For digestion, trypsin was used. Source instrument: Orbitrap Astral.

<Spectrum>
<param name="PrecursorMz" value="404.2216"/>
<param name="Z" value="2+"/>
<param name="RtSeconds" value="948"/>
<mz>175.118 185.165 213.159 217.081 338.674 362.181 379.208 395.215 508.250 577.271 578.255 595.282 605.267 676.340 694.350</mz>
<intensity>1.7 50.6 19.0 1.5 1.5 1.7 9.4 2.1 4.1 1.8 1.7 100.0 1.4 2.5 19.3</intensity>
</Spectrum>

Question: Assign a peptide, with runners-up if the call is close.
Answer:
#1 IVSEFGR 0.99

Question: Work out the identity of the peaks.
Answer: 175.118 -> y(1), 185.165 -> a(2), 213.159 -> b(2), 217.081 -> SE internal, 338.674 -> y(6)-H2O^2, 362.181 -> y(3)-NH3, 379.208 -> y(3), 395.215 -> precursor-H2O^2, 508.250 -> y(4), 577.271 -> y(5)-H2O, 578.255 -> y(5)-NH3, 595.282 -> y(5), 676.340 -> y(6)-H2O, 694.350 -> y(6)

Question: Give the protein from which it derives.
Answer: Small ribosomal subunit protein uS15 (rpsO, Q8X9M2), residues 11 to 17.

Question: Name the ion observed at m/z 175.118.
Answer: Ion: y(1). m/z: 175.118. Corresponds to the last residue (R), charge 1+.

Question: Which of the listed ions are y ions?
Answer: y1, y3, y4, y5 and y6.